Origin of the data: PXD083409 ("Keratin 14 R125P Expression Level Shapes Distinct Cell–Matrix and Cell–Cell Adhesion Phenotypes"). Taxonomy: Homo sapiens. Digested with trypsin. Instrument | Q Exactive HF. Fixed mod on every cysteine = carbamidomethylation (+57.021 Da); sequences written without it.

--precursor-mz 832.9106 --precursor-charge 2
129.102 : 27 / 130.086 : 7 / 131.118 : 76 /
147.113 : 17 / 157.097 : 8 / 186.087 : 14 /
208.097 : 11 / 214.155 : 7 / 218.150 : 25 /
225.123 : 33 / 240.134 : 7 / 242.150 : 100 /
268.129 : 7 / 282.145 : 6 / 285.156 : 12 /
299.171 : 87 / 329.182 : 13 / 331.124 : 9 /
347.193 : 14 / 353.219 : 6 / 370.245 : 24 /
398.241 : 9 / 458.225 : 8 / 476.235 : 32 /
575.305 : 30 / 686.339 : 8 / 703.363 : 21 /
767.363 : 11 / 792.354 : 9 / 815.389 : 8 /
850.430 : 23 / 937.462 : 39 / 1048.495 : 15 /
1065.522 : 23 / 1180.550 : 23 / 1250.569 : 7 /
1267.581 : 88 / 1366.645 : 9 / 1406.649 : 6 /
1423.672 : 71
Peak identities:
147.113 y(1)+
218.150 y(2)+
347.193 y(3)+
476.235 y(4)+
575.305 y(5)+
703.363 y(6)+
850.430 y(7)+
937.462 y(8)+
1065.522 y(9)+
1180.550 y(10)+
1267.581 y(11)+
1366.645 y(12)+
1423.672 y(13)+
242.150 b(2)+
299.171 b(3)+
398.241 b(4)+
815.389 b(8)+
129.102 y(1)-H2O+
130.086 y(1)-NH3+
329.182 y(3)-H2O+
458.225 y(4)-H2O+
686.339 y(6)-NH3+
1048.495 y(9)-NH3+
1406.649 y(13)-NH3+
767.363 y(14)-H2O++
225.123 b(2)-NH3+
282.145 b(3)-NH3+
214.155 a(2)+
370.245 a(4)+
157.097 int. GV
186.087 int. QG
285.156 int. QGV
331.124 int. SDQ
Call: LQGVSDQSFQVEEAK
Assignment confidence: very high, 99%
Modified residues: none | Monoisotopic mass: 1663.8053 Da | Mass error: +0.8 ppm | Cleavages seen: 13 of 14 | Organism: Homo sapiens | Neutral mass: 1663.807 Da